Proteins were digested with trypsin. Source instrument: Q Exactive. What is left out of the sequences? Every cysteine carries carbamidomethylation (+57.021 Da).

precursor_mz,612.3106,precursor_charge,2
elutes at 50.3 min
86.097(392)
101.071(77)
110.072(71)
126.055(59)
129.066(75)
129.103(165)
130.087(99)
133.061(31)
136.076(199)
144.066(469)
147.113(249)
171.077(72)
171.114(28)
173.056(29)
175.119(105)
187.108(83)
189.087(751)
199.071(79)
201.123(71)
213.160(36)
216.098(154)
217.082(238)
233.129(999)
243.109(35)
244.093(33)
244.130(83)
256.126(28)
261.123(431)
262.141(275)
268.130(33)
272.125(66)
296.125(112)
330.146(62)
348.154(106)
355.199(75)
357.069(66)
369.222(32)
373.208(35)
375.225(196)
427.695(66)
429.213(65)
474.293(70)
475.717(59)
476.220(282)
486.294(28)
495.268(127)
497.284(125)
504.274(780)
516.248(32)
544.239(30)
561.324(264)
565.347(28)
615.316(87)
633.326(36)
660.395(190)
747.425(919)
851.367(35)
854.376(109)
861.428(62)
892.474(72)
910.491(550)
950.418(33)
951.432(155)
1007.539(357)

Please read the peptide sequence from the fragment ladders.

Converting the precursor at m/z 612.3106 (2+) to neutral mass gives 1222.607 Da.

The y series goes from the C-terminus, and its starting value is water plus a proton (19.018):
y1 147.113: +128.095 = K
y2 262.141: +115.028 = D
y3 375.225: +113.084 = L/I
y4 474.293: +99.068 = V
y5 561.324: +87.031 = S
y6 660.395: +99.071 = V
y7 747.425: +87.030 = S
y8 910.491: +163.066 = Y
y9 1007.539: +97.048 = P
How far from the last y ion to MH+? 216.07 = a gap (could be D + T, or E + S, in either order)

Result: {216.07}PYSVSVLDK, incomplete where a mass is shown. Read L as L or I.

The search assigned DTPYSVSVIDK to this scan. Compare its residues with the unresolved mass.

DT accounts for the 216.07 gap (calc. 216.075).
Total: 1222.608 Da calculated, 1222.607 Da from the precursor.

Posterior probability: 0.99
Annotated peaks: internal-PY-CO = 233.129, y7 = 747.425, y9²⁺ = 504.274, a2 = 189.087, y8 = 910.491, internal-PY = 261.123, imm. L/I = 86.097, y9 = 1007.539, y2 = 262.141, y5 = 561.324, y1 = 147.113, b2 = 217.082, imm. Y = 136.076, y3 = 375.225, y6 = 660.395, y1-H2O = 129.103, y9-H2O²⁺ = 495.268, b3-H2O = 296.125, internal-PYS = 348.154, y1-NH3 = 130.087, y2-H2O = 244.130, internal-SV = 187.108, b2-H2O = 199.071, y8-H2O = 892.474, y4 = 474.293, internal-PYS-H2O = 330.146, internal-PYSVSV = 633.326, internal-VI = 213.160, internal-SVSV = 373.208